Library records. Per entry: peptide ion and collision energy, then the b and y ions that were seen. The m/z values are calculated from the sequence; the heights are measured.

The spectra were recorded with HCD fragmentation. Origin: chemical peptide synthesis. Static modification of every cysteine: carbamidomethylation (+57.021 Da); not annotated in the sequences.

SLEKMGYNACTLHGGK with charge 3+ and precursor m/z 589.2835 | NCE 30
{131.081, 2} [y3++]|{147.113, 9} [y1]|{201.123, 18} [b2]|
{261.156, 12} [y3]|{306.677, 1} [y6++]|{323.665, 1} [b6++]|
{330.166, 2} [b3]|{386.692, 5} [y7++]|{398.215, 9} [y4]|
{422.211, 5} [y8++]|{462.218, 5} [b8++]|{479.232, 2} [y9++]|
{511.299, 7} [y5]|{589.301, 100} [b5]|{612.346, 13} [y6]|
{646.323, 6} [b6]|{654.795, 5} [y12++]|{718.842, 8} [y13++]|
{772.377, 17} [y7]|{783.364, 25} [y14++]|{809.386, 5} [b7]|
{810.369, 2} [b15++]|{843.414, 10} [y8]|{923.429, 3} [b8]|
{994.466, 2} [b9]

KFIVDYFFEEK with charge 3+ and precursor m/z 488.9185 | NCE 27
{147.113, 6} [y1]|{276.155, 22} [y2]|{276.637, 9} [y4++]|
{350.171, 12} [y5++]|{389.255, 15} [b3]|{405.198, 15} [y3]|
{431.703, 3} [y6++]|{488.323, 31} [b4]|{552.266, 100} [y4]|
{603.350, 56} [b5]|{699.335, 47} [y5]|{766.413, 49} [b6]|
{862.398, 7} [y6]|{913.482, 7} [b7]|{977.425, 4} [y7]

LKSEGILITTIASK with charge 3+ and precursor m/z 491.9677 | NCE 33
{147.113, 7} [y1]|{234.145, 19} [y2]|{242.186, 7} [b2]|
{305.182, 30} [y3]|{310.684, 3} [y6++]|{329.218, 1} [b3]|
{367.226, 2} [y7++]|{371.229, 1} [b7++]|{418.266, 19} [y4]|
{458.261, 1} [b4]|{515.282, 16} [b5]|{519.314, 31} [y5]|
{585.361, 1} [b11++]|{620.361, 100} [y6]|{628.366, 53} [b6]|
{733.445, 38} [y7]|{741.451, 47} [b7]|{846.529, 7} [y8]|
{854.535, 4} [b8]

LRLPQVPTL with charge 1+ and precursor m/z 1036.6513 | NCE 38
{233.150, 8} [y2]|{270.192, 58} [b2]|{330.202, 38} [y3]|
{383.277, 24} [b3]|{429.271, 10} [y4]|{480.329, 7} [b4]|
{608.388, 22} [b5]|{654.382, 7} [y6]|{707.456, 10} [b6]|
{905.557, 5} [b8]|{923.567, 100} [y8]

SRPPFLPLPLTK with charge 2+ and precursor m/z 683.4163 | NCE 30
{147.113, 20} [y1]|{244.140, 33} [b2]|{248.160, 53} [y2]|
{398.229, 20} [b7++]|{454.771, 13} [b8++]|{458.297, 73} [y4]|
{503.298, 27} [b9++]|{561.850, 13} [y10++]|{610.364, 7} [b11++]|
{668.434, 20} [y6]|{698.398, 33} [b6]|{908.535, 100} [b8]|
{1118.672, 40} [b10]|{1122.692, 40} [y10]|{1219.720, 13} [b11]

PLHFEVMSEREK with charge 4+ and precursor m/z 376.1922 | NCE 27
{147.113, 12} [y1]|{174.605, 13} [b3++]|{211.144, 1} [b2]|
{216.632, 5} [y3++]|{248.139, 5} [b4++]|{312.661, 40} [b5++]|
{324.669, 21} [y5++]|{348.203, 67} [b3]|{362.195, 13} [b6++]|
{385.522, 10} [y9+++]|{390.189, 52} [y6++]|{431.208, 33} [y10+++]|
{432.257, 10} [y3]|{439.724, 40} [y7++]|{452.552, 2} [b11+++]|
{468.903, 32} [y11+++]|{504.245, 23} [y8++]|{561.299, 18} [y4]|
{577.779, 31} [y9++]|{624.314, 32} [b5]|{646.309, 11} [y10++]|
{648.331, 100} [y5]|{723.382, 20} [b6]|{779.372, 51} [y6]|
{878.440, 10} [y7]|{1007.483, 2} [y8]

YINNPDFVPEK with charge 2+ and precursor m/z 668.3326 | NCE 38
{147.113, 14} [y1]|{276.155, 10} [y2]|{277.155, 13} [b2]|
{373.208, 100} [y3]|{391.198, 6} [b3]|{416.216, 4} [y7++]|
{472.277, 10} [y4]|{619.345, 5} [y5]|{734.372, 2} [y6]|
{831.425, 13} [y7]|{945.468, 2} [y8]|{1059.510, 3} [y9]

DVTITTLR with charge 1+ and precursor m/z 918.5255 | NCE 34
{175.119, 86} [y1]|{215.103, 17} [b2]|{288.203, 15} [y2]|
{316.150, 65} [b3]|{389.251, 12} [y3]|{429.234, 20} [b4]|
{490.298, 11} [y4]|{530.282, 18} [b5]|{603.382, 7} [y5]|
{631.330, 3} [b6]|{704.430, 7} [y6]|{744.414, 1} [b7]|
{803.499, 100} [y7]

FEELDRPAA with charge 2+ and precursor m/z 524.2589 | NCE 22
{258.145, 9} [y3]|{277.118, 67} [b2]|{386.203, 2} [y7++]|
{406.161, 22} [b3]|{414.246, 7} [y4]|{444.217, 1} [b7++]|
{450.725, 4} [y8++]|{479.735, 12} [b8++]|{519.245, 7} [b4]|
{529.273, 28} [y5]|{634.272, 2} [b5]|{642.357, 32} [y6]|
{771.400, 100} [y7]|{790.373, 9} [b6]|{900.442, 12} [y8]

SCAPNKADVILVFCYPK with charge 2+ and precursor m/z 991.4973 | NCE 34
{147.113, 20} [y1]|{244.166, 100} [y2]|{248.070, 19} [b2]|
{319.107, 17} [b3]|{407.229, 25} [y3]|{472.219, 13} [b9++]|
{528.761, 18} [b10++]|{567.260, 24} [y4]|{585.303, 14} [b11++]|
{714.328, 35} [y5]|{813.396, 27} [y6]|{832.447, 11} [y14++]|
{844.362, 13} [b8]|{926.480, 23} [y7]|{943.430, 16} [b9]|
{1039.564, 14} [y8]|{1056.514, 35} [b10]|{1138.633, 8} [y9]|
{1169.598, 21} [b11]|{1253.660, 26} [y10]|{1268.667, 10} [b12]|
{1324.697, 37} [y11]|{1663.888, 17} [y14]